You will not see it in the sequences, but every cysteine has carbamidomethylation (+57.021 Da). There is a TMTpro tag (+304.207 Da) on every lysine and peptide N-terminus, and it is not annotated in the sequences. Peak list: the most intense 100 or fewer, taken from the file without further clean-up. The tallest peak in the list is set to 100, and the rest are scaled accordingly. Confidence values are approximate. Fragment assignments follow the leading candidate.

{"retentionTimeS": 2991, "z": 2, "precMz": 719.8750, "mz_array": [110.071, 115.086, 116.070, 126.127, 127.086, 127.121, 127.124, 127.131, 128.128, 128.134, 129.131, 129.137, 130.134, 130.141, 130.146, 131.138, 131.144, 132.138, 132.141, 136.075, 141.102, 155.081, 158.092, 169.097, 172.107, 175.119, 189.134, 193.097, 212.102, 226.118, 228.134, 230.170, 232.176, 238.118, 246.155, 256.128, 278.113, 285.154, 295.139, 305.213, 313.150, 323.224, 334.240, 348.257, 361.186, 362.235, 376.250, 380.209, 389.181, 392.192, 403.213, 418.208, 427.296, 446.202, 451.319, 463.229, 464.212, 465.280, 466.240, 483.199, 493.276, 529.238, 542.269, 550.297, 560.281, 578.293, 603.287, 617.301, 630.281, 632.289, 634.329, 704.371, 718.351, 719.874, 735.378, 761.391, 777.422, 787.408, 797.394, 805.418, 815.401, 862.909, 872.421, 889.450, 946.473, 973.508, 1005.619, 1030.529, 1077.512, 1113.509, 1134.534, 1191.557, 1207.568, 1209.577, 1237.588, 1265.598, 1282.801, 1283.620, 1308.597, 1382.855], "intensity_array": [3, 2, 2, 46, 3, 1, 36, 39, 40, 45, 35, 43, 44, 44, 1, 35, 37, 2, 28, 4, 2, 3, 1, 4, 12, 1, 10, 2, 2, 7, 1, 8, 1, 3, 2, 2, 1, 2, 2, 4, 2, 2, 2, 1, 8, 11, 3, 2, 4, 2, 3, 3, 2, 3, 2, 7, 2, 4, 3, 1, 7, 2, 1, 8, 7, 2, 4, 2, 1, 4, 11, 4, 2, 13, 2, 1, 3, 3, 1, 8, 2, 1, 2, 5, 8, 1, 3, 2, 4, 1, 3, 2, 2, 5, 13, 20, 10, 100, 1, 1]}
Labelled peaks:
y1 189.134
y2 246.155
y4 466.240
y6 634.329
y7 735.378
y9 889.450
y10 946.473
y11 1077.512
b1 362.235
b2 493.276
b3 550.297
b5 704.371
b6 805.418
b8 973.508
b9 1030.529
y1-NH3 172.107
y3-NH3 392.192
y6-NH3 617.301
y9-NH3 872.421
b6-H2O 787.408
a1 334.240
a2 465.280
a6 777.422
precursor²⁺ 719.874
int. GPG 212.102
int. PAG 226.118
int. PGT-H2O 238.118
int. PGT 256.128
int. GYG 278.113
int. GPGT 313.150
int. PAGY 389.181
int. PAGYG 446.202
immonium Y 136.075
tag ion 305.213
reporter 126.127
reporter 127.121
reporter 127.124
reporter 127.131
reporter 128.128
reporter 128.134
reporter 129.131
reporter 129.137
reporter 130.134
reporter 130.141
reporter 130.146
reporter 131.138
reporter 131.144
reporter 132.138
reporter 132.141
Hits:
1) GMGPGTPAGYGR[Methyl] - 90%
Chemical formula: C56[13C]7H100N16[15N]2O18S; Calculated monoisotopic mass: 1437.7359 Da; Precursor mass error: -0.3 ppm; Cleavages seen: 9 of 11; Protein match: Splicing factor, proline- and glutamine-rich (Sfpq, Q8VIJ6); Position in protein: 674-685; Residues the ladder does not order: P4-G5, P7-A8

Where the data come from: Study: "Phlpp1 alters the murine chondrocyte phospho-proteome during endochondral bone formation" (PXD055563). In terms of species, the sample is from Mus musculus. Conditions of this sample: material: chondrocytes; extract: total protein (unenriched); fraction: 02. Cleaved with trypsin. Analysis was carried out on Orbitrap Fusion Lumos.